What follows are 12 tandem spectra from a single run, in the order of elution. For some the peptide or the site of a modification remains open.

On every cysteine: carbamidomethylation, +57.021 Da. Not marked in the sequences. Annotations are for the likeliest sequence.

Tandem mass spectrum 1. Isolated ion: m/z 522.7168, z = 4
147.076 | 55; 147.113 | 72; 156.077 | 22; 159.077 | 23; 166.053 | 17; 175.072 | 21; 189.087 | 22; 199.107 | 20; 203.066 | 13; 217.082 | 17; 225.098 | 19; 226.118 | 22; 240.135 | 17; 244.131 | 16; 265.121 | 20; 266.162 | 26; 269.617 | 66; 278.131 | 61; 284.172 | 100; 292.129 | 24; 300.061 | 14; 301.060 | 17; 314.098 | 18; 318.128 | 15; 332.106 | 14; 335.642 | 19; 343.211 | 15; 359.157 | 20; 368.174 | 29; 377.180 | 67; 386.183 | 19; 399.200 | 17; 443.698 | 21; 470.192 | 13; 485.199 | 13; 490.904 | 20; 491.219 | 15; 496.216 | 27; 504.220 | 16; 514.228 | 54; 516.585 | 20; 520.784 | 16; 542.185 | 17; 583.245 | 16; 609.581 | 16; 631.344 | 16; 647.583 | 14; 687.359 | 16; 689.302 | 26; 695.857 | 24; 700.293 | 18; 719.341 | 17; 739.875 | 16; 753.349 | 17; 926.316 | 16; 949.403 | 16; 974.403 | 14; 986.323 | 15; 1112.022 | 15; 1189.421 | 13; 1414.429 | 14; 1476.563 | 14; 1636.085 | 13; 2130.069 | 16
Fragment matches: 147.113 [y1+]; 284.172 [y2+]; 399.200 [y3+]; 514.228 [y4+]; 386.183 [y6++]; 443.698 [y7++]; 244.131 [b2+]; 359.157 [b3+]; 583.245 [b5+]; 292.129 [b5++]; 335.642 [b6++]; 647.583 [b17+++]; 266.162 [y2-H2O+]; 496.216 [y4-H2O+]; 753.349 [y6-H2O+]; 377.180 [y6-H2O++]; 700.293 [y12-H2O++]; 226.118 [b2-H2O+]; 314.098 [EDS-H2O internal]; 332.106 [EDS internal]
Candidates, best first: {"KDDSHSAEDSEDEKDDHK with an M+1 precursor": 0.99}
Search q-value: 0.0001 | Residues whose order the peaks leave open: K1-D2, S4-H5, A7-E11, E13-K14

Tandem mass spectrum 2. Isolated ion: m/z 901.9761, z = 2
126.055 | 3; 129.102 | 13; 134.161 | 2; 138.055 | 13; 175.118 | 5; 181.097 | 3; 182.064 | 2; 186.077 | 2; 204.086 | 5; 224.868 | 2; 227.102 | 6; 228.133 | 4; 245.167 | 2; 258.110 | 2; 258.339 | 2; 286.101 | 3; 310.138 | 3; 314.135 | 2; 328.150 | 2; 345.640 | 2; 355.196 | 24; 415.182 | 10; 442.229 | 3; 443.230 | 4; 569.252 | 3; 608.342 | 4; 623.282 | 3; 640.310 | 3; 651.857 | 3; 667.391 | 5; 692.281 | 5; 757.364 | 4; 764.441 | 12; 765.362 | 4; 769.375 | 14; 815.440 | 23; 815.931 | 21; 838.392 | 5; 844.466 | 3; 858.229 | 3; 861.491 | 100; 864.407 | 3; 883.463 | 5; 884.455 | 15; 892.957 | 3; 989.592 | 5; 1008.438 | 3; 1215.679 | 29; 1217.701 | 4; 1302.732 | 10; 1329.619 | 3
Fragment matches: 175.118 [y1+]; 667.391 [y6+]; 764.441 [y7+]; 861.491 [y8+]; 989.592 [y9+]; 1215.679 [y11+]; 608.342 [y11++]; 1302.732 [y12+]; 651.857 [y12++]; 815.440 [y15++]; 844.466 [y8-NH3+]; 569.252 [b6-H2O+]; 892.957 [precursor-NH3++]; 227.102 [PE internal]; 228.133 [VQ internal]; 310.138 [PTE-H2O internal]; 314.135 [ESP internal]; 328.150 [PTE internal]; 355.196 [PEK internal]; 415.182 [PTES internal]; 442.229 [SPEK internal]
Candidates, best first: {"ATPTESPEKPPPPAVQR with an M+1 precursor": 0.99}
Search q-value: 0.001 | Residues whose order the peaks leave open: A1-T2, P3-E5, P7-E8, P12-Q16

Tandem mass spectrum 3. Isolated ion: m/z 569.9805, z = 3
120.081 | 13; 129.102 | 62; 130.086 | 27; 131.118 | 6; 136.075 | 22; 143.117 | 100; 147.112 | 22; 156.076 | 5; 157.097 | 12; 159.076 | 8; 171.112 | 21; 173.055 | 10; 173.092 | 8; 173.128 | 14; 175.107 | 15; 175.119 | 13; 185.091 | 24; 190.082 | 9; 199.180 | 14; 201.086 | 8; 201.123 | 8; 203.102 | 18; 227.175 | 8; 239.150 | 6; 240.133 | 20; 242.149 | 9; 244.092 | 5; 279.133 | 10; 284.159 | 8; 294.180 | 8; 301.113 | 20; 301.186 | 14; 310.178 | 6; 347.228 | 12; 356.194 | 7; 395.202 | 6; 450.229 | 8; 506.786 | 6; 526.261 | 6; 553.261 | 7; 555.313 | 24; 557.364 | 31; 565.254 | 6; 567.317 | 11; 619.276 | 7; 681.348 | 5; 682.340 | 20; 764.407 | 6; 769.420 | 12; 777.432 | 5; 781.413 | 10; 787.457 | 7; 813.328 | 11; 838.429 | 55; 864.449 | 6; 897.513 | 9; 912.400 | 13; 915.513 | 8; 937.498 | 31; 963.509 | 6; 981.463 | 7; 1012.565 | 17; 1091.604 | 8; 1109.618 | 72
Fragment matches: 147.112 [y1+]; 347.228 [y3+]; 557.364 [y5+]; 787.457 [y7+]; 915.513 [y9+]; 1012.565 [y10+]; 506.786 [y10++]; 1109.618 [y11+]; 555.313 [y11++]; 769.420 [y15++]; 171.112 [b2+]; 781.413 [b16++]; 129.102 [y1-H2O+]; 130.086 [y1-NH3+]; 1091.604 [y11-H2O+]; 143.117 [a2+]; 301.113 [N[+0.9840]GQ internal]; 553.261 [PPGATE internal]
Candidates, best first: {"GLN[+0.9840]GQKPPGATEPITVK": 0.90}
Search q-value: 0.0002 | Residues whose order the peaks leave open: G1-L2, N3-K6, G9-A10, T11-E12, P13-I14, T15-V16

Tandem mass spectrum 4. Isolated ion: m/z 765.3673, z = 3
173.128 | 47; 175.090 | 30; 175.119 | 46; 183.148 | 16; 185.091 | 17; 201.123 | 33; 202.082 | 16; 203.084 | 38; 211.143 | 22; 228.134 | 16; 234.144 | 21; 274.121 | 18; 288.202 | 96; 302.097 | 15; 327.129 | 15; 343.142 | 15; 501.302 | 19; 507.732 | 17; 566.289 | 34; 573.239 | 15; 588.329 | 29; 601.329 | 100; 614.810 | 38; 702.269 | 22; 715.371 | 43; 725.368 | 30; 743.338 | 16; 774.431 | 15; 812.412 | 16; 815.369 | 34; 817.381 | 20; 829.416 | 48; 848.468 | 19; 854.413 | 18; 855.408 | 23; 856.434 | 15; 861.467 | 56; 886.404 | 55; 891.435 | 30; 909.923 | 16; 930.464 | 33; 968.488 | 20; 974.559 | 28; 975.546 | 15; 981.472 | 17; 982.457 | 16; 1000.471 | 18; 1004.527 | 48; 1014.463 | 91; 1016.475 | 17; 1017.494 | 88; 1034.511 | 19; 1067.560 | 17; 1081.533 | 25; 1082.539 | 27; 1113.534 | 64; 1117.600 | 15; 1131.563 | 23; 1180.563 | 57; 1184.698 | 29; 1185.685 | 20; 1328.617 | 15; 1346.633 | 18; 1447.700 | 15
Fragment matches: 175.119 [y1+]; 288.202 [y2+]; 725.368 [y6+]; 854.413 [y7+]; 1082.539 [y9+]; 1346.633 [y11+]; 1447.700 [y12+]; 817.381 [y14++]; 909.923 [y16++]; 203.084 [b2+]; 274.121 [b3+]; 1328.617 [y11-H2O+]; 343.142 [b4-H2O+]; 175.090 [a2+]
Candidates, best first: {"MAASLNAGETTYN[+0.9840]LEHANDLR with an M+2 precursor": 0.50, "MAASLNAGETTYNLEHANDLR with an M+3 precursor": 0.35}

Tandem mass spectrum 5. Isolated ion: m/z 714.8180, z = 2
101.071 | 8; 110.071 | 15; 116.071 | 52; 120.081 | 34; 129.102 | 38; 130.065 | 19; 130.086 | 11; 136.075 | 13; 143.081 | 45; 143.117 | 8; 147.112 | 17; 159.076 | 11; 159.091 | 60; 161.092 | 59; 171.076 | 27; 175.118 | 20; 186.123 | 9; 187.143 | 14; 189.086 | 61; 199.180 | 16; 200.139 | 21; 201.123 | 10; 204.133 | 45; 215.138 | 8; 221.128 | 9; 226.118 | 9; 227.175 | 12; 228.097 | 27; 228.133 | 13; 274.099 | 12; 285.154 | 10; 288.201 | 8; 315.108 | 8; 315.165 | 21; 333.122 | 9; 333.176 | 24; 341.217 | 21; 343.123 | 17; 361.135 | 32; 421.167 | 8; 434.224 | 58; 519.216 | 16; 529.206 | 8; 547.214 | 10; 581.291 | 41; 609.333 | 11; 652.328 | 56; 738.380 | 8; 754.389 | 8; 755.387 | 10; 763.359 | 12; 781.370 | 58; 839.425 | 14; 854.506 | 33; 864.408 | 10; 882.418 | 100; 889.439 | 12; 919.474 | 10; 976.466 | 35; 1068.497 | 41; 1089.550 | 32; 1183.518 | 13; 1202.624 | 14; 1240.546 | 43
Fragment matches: 147.112 [y1+]; 204.133 [y2+]; 333.176 [y3+]; 434.224 [y4+]; 581.291 [y5+]; 652.328 [y6+]; 781.370 [y7+]; 882.418 [y8+]; 1068.497 [y9+]; 1183.518 [y10+]; 1240.546 [y11+]; 189.086 [b2+]; 361.135 [b4+]; 547.214 [b5+]; 129.102 [y1-H2O+]; 130.086 [y1-NH3+]; 186.123 [y2-H2O+]; 315.165 [y3-H2O+]; 763.359 [y7-H2O+]; 864.408 [y8-H2O+]; 171.076 [b2-H2O+]; 228.097 [b3-H2O+]; 343.123 [b4-H2O+]; 529.206 [b5-H2O+]; 161.092 [a2+]; 519.216 [a5+]; 159.076 [TG internal]; 120.081 [immonium F]; 159.091 [immonium W]
Candidates, best first: {"STGDWTEAFTEGK": 0.99}
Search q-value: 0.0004 | Residues whose order the peaks leave open: S1-T2

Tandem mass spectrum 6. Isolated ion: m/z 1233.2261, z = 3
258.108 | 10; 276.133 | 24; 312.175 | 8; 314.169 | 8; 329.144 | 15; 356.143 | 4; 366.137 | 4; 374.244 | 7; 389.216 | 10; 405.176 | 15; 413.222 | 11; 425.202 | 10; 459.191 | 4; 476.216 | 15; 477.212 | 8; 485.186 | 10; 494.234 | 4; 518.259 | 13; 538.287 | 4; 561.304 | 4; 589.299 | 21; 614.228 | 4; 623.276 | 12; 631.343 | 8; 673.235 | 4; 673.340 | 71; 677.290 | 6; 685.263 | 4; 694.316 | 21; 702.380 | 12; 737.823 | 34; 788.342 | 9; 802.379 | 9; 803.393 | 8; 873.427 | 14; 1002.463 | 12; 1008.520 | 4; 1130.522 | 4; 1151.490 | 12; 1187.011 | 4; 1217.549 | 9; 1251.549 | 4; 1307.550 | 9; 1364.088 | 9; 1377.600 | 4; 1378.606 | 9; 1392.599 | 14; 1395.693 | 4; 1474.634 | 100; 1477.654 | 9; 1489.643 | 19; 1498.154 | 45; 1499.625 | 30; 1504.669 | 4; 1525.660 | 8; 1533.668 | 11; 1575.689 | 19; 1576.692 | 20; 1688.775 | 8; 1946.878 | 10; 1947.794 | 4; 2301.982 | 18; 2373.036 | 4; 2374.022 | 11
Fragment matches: 312.175 [y2+]; 413.222 [y3+]; 673.340 [y5+]; 802.379 [y6+]; 873.427 [y7+]; 1002.463 [y8+]; 1130.522 [y9+]; 1217.549 [y10+]; 1377.600 [y11+]; 1474.634 [y12+]; 737.823 [y12++]; 1575.689 [y13+]; 788.342 [y13++]; 1688.775 [y14+]; 1946.878 [y16+]; 2301.982 [y19+]; 1151.490 [y19++]; 2373.036 [y20+]; 1187.011 [y20++]; 1251.549 [y21++]; 1364.088 [y24++]; 1392.599 [y25++]; 1498.154 [y27++]; 1533.668 [y28++]; 374.244 [b3+]; 631.343 [b5+]; 702.380 [b6+]; 1395.693 [b14+]; 1489.643 [y27-NH3++]; 258.108 [QE internal]; 276.133 [FQ internal]; 329.144 [QEA internal]; 356.143 [PEE internal]; 389.216 [LFQ internal]; 405.176 [FQE internal]; 476.216 [FQEA internal]; 485.186 [PEEE internal]; 494.234 [PNGPGA internal]; 518.259 [LFQE internal]; 614.228 [PEEEE internal]; 1378.606 [y11+ 13C]; 1576.692 [y13+ 13C]; 2374.022 [y20+ 13C]
Candidates, best first: {"ILFQEAPNGPGAEAPEEEELTPCSQEAEPYTHR with an M+1 precursor": 0.99}
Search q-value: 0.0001 | Residues whose order the peaks leave open: I1-F3, Q4-E5, P7-N8, P10-A12, P15-E17, P29-Y30, H32-R33

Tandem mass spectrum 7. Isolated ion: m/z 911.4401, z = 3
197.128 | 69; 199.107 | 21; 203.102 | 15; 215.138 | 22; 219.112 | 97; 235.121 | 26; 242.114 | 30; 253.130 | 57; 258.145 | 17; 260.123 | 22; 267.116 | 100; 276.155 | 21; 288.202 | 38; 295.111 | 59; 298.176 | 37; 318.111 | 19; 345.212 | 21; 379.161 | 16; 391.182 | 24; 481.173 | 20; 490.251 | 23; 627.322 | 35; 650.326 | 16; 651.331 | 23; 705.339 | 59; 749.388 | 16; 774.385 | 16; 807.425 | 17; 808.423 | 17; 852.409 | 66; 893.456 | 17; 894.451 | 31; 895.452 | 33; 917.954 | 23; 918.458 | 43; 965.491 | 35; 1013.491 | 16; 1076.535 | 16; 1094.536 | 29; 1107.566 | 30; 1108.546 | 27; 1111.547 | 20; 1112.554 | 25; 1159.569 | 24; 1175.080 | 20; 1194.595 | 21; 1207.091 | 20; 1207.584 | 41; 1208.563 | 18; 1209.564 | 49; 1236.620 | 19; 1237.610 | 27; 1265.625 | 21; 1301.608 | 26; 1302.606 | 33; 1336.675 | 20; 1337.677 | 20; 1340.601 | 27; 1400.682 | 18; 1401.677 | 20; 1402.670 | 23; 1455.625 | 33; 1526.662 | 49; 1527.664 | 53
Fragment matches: 627.322 [y6+]; 774.385 [y7+]; 1107.566 [y10+]; 1194.595 [y11+]; 1265.625 [y12+]; 917.954 [y17++]; 379.161 [b4+]; 918.458 [y17++ 13C]
Candidates, best first: {"SSFGIQEFPACIQASPVHFPNGSPR with an M+2 precursor": 0.70, "SSFGIQ[+0.9840]EFPACIQASPVHFPNGSPR with an M+1 precursor": 0.10, "SSFGIQEFPACIQ[+0.9840]ASPVHFPNGSPR with an M+1 precursor": 0.10}

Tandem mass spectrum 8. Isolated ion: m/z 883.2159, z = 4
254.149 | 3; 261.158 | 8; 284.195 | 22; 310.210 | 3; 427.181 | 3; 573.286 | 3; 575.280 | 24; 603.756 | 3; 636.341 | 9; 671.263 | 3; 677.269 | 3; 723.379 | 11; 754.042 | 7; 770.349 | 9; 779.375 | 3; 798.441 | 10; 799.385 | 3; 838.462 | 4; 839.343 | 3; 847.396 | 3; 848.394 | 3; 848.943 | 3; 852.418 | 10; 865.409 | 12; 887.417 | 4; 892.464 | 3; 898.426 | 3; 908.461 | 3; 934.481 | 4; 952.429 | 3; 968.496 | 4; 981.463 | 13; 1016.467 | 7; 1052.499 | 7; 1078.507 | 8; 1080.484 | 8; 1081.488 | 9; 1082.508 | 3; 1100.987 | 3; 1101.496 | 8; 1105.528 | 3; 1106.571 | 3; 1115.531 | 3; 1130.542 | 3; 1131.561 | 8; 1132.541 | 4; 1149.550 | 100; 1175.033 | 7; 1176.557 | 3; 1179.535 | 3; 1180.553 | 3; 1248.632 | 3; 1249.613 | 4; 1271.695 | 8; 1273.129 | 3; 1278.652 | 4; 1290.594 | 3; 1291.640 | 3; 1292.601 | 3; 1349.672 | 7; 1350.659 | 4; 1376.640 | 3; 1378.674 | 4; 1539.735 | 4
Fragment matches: 636.341 [y6+]; 723.379 [y7+]; 852.418 [y8+]; 981.463 [y9+]; 1052.499 [y10+]; 1149.550 [y11+]; 575.280 [y11++]; 1248.632 [y12+]; 1349.672 [y13+]; 284.195 [b3+]; 1132.541 [y11-NH3+]; 838.462 [b9-H2O+]; 968.496 [b19-H2O++]; 427.181 [PAEE internal]; 671.263 [PDSDQQ internal]
Candidates, best first: {"AVLITDGSVLKPDSDQQVSILTVPAEESGSFAVR with an M+1 precursor": 0.65, "AVLITDGSVLKPDSDQ[+0.9840]QVSILTVPAEESGSFAVR": 0.10, "AVLITDGSVLKPDSDQQ[+0.9840]VSILTVPAEESGSFAVR": 0.10}

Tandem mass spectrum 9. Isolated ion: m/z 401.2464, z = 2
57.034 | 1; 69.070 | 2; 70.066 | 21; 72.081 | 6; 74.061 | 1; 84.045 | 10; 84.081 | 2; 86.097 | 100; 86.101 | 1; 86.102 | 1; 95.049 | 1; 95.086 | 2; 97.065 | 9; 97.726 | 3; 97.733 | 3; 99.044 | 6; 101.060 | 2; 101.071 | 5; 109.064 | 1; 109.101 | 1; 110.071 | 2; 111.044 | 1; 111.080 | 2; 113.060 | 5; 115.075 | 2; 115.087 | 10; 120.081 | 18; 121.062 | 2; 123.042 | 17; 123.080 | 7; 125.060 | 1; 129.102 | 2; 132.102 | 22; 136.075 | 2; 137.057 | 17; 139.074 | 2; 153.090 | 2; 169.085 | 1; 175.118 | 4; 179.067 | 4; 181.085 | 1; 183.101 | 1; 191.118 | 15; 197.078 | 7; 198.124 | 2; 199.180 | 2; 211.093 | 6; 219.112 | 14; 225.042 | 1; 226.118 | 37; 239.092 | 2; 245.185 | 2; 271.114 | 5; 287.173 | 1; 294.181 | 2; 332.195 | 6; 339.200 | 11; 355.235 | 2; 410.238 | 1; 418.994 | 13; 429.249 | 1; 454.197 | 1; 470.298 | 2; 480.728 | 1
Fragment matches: 132.102 [y1+]; 245.185 [y2+]; 470.298 [y4+]; 219.112 [b2+]; 332.195 [b3+]; 429.249 [b4+]; 355.235 [y3-H2O+]; 191.118 [a2+]; 198.124 [PQ-CO internal]; 226.118 [PQ internal]; 339.200 [IPQ internal]; 70.066 [immonium P]; 84.045 [immonium Q-NH3]; 86.097 [immonium L/I]; 101.071 [immonium Q]; 120.081 [immonium F]
Candidates, best first: {"AFIPQLL": 0.50}

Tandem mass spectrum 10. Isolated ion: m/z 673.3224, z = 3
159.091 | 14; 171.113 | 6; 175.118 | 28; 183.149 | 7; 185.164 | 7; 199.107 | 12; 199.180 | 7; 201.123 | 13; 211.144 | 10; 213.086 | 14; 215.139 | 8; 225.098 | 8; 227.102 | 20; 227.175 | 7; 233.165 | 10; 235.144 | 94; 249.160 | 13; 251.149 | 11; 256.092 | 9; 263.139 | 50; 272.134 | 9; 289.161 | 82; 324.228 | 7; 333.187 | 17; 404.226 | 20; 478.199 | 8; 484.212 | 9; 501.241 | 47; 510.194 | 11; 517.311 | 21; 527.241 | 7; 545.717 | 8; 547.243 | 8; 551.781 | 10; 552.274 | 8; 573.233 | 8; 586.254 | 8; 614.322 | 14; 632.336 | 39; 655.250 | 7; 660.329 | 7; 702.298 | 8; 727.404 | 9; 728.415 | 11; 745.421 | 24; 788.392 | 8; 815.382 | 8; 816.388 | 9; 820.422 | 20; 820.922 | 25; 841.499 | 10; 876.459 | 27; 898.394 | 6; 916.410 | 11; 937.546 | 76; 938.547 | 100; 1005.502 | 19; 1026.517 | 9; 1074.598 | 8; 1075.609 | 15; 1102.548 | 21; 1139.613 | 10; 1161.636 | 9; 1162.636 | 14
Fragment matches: 175.118 [y1+]; 333.187 [y3+]; 404.226 [y4+]; 517.311 [y5+]; 632.336 [y6+]; 745.421 [y7+]; 876.459 [y8+]; 1005.502 [y9+]; 1102.548 [y10+]; 551.781 [y10++]; 916.410 [b9+]; 614.322 [y6-H2O+]; 727.404 [y7-H2O+]; 256.092 [b3-H2O+]; 527.241 [b6-CH4SO+]; 573.233 [b6-H2O+]; 898.394 [b9-H2O+]; 586.254 [PEMLD internal]
Candidates, best first: {"N[+0.9840]GTVM[+15.9949]APDLPEMLDLAGTR": 0.95}
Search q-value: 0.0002 | Residues whose order the peaks leave open: N1-L9, G17-T18

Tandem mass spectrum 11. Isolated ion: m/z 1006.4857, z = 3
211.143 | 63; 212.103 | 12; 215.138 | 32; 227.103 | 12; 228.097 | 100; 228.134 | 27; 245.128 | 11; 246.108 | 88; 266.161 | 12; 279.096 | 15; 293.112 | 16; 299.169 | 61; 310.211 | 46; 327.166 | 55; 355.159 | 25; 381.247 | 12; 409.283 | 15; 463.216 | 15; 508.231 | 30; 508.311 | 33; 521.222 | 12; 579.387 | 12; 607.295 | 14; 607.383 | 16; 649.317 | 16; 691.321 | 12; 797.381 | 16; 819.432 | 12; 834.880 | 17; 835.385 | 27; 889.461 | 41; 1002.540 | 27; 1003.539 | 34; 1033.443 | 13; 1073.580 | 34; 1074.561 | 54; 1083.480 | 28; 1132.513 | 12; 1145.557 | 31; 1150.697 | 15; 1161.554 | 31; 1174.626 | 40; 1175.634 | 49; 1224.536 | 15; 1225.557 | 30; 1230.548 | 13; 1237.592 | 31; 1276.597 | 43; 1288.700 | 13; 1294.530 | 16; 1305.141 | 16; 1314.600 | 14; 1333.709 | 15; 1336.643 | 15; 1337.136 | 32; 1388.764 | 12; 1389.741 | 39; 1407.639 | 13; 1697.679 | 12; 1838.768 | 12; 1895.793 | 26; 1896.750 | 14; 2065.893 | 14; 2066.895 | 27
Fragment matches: 1294.530 [y10+]; 1407.639 [y11+]; 1838.768 [y15+]; 1895.793 [y16+]; 2065.893 [y18+]; 1033.443 [y18++]; 1132.513 [y20++]; 1237.592 [y22++]; 1336.643 [y24++]; 246.108 [b3+]; 266.161 [y2-H2O+]; 228.097 [b3-H2O+]; 327.166 [b4-H2O+]; 228.134 [GLG internal]; 299.169 [GLGA internal]; 310.211 [PLV internal]; 409.283 [PLVV internal]; 508.311 [PTPLV internal]; 579.387 [PLVVGL internal]; 607.383 [PTPLVV internal]; 1337.136 [y24++ 13C]; 2066.895 [y18+ 13C]
Candidates, best first: {"SGTVPTPLVVGLGAACELAQQEM[+15.9949]EYDHK with an M+1 precursor": 0.90}
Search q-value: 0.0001 | Residues whose order the peaks leave open: S1-T3, P5-T6, P7-L8, G11-L12, A14-E17, A19-K28

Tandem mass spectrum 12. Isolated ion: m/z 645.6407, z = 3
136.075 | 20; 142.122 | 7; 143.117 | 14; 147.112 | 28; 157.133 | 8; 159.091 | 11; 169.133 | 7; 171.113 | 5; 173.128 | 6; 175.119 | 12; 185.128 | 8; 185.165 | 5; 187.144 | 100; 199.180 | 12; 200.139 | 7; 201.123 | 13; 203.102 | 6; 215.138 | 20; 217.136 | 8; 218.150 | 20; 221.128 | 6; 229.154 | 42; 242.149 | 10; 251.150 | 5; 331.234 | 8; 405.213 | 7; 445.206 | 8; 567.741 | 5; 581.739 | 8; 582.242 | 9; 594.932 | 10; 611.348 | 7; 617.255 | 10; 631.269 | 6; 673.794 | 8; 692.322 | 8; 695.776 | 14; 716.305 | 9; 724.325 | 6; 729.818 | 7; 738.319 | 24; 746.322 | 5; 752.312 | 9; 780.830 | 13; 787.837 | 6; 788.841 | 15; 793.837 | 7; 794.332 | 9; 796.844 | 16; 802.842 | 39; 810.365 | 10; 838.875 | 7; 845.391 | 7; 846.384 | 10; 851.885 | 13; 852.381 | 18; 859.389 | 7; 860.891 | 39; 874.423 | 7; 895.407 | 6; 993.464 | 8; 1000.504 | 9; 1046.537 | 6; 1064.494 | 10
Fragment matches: 147.112 [y1+]; 218.150 [y2+]; 331.234 [y3+]; 810.365 [y13++]; 860.891 [y14++]; 215.138 [b2+]; 200.139 [y2-H2O+]; 201.123 [y2-NH3+]; 851.885 [y14-H2O++]; 852.381 [y14-NH3++]; 187.144 [a2+]
Candidates, best first: {"TITFEQFQEALEELAK with a calcium ion in place of two protons (+37.947 Da) (unlocalised)": 0.40}

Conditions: Sample from Mus musculus. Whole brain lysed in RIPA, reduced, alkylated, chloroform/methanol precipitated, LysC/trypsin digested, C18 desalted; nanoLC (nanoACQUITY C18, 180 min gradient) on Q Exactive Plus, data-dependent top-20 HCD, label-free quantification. Recorded for this sample: material: whole brain; genotype: wild type (Grb2 fl/fl control). Protease: trypsin. The peptide ions were fragmented by HCD; the mass spectrometer was Q Exactive Plus.